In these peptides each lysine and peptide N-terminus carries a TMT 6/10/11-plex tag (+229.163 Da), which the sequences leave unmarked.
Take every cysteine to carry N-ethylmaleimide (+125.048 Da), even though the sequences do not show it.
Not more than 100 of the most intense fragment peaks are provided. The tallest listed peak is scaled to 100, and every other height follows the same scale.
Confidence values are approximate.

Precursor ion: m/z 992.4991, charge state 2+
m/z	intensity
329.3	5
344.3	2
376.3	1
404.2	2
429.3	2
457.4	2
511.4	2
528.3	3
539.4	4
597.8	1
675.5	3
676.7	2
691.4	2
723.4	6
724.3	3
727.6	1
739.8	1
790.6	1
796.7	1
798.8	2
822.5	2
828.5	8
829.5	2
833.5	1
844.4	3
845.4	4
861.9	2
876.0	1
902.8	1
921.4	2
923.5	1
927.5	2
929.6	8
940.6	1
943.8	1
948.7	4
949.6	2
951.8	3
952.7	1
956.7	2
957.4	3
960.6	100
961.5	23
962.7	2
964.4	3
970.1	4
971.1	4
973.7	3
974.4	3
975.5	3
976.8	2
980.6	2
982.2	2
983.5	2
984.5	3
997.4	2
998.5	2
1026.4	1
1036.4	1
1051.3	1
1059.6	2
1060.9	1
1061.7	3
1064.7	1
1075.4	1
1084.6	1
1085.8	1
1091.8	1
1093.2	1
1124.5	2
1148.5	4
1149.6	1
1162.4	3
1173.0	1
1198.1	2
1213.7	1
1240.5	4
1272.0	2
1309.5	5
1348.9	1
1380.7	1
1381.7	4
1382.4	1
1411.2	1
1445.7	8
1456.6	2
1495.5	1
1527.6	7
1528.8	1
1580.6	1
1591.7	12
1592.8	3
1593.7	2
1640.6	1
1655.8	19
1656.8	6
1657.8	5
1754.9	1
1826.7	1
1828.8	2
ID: NIAFFSTNCVEGTAR
Probability correct: 90%
Share of listed intensity explained: 11%
Backbone bonds with an ion: 6 of 14
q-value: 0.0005
Protein's organism: Mus musculus
Neutral mass: 1982.984 Da
Matched peaks: 1527.6 = y13, 1309.5 = y11, 329.3 = y3-H2O, 1162.4 = y10, 528.3 = b3, 675.5 = b4, 974.4 = y8, 957.4 = y8-NH3, 983.5 = p-H2O²⁺, 457.4 = b2, 1456.6 = y12, 344.3 = b1, 822.5 = b5

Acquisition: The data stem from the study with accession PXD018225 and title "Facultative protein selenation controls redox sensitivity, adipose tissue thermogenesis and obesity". The biological source of the sample is Mus musculus. Protease for the digest: trypsin. Measured on LTQ Orbitrap Velos (CID). MS2 resolution: low (0.5 m/z tolerance).